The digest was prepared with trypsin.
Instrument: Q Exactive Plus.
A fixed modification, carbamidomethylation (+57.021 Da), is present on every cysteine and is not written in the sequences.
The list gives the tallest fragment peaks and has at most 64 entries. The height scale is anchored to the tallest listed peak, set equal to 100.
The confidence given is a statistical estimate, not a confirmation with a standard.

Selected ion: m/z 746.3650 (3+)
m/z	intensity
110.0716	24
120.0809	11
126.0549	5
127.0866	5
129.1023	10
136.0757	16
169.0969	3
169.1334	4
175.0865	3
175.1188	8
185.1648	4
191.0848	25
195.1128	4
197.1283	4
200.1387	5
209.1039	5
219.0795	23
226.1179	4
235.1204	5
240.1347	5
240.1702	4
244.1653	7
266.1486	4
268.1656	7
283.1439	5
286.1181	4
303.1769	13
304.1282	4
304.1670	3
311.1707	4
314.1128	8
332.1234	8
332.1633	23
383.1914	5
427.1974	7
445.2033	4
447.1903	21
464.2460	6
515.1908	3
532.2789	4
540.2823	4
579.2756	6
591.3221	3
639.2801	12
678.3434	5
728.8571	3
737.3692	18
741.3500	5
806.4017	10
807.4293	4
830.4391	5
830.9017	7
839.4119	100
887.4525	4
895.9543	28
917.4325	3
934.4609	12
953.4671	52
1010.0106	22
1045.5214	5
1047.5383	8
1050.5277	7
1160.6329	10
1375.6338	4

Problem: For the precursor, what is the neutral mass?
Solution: Applying (m/z − 1.00728) × 3 yields 2236.073 Da.

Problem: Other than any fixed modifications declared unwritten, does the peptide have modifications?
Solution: Yes; oxidation on M1.

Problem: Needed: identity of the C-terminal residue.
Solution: The residue is arginine (R).

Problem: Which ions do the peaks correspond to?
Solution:
- y14++, 839.41
- y16++, 953.47
- y15++, 895.95
- a2, 191.08
- b3, 332.16
- b2, 219.08
- y17++, 1010.01
- b4, 447.19
- imm(Y), 136.08
- y2, 303.18
- y1, 175.12
- b3-CH4SO, 268.17
- y14-NH3++, 830.90
- y18++, 1045.52
- y12++, 741.35
- y6, 830.44
- b4-CH4SO, 383.19
- int(PV), 197.13
- int(PV-CO), 169.13
- int(PVN), 311.17
- a3, 304.17

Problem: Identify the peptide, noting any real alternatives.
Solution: M[Oxidation]AIDIPVNYTASDRELEQR (confidence 99%)